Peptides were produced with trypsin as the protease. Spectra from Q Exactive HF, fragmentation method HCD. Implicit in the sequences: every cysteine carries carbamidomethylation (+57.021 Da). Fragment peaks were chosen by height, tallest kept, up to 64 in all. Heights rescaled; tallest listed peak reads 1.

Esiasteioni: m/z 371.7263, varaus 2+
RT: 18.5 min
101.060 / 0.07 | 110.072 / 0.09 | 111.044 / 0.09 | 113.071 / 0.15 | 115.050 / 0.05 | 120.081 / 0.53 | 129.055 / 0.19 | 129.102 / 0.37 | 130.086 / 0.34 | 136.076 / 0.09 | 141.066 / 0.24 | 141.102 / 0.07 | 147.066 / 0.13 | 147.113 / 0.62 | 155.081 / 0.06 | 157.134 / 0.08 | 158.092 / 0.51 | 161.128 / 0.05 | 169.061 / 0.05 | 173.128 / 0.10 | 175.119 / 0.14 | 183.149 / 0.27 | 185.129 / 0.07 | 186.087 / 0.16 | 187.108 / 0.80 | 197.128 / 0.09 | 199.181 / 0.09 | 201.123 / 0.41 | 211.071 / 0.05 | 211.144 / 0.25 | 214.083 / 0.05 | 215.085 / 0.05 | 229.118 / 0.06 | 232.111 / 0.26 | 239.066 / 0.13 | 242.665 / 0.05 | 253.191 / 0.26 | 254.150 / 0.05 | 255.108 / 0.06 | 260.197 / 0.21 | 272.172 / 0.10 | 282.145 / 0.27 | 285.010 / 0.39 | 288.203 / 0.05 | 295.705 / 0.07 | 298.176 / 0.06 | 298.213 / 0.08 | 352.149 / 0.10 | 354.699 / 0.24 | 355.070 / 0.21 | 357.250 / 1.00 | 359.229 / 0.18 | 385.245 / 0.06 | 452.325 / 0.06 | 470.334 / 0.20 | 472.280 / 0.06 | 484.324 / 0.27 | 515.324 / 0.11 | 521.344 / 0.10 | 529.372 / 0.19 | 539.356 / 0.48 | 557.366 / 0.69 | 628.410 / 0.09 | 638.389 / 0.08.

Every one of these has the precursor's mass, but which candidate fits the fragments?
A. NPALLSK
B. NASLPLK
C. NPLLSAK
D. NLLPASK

B, sequence NASLPLK. The b and y ion matches total 2 for A, 6 for B, 2 for C and 3 for D.

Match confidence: firm, 99%
Identified fragments: y1+ 147.113; y2+ 260.197; y3+ 357.250; y4+ 470.334; y5+ 557.366; b2+ 186.087; y1-H2O+ 129.102; y1-NH3+ 130.086; y4-H2O+ 452.325; y5-H2O+ 539.356; b2-NH3+ 169.061; b3-H2O+ 255.108; a2+ 158.092; internal-SLP 298.176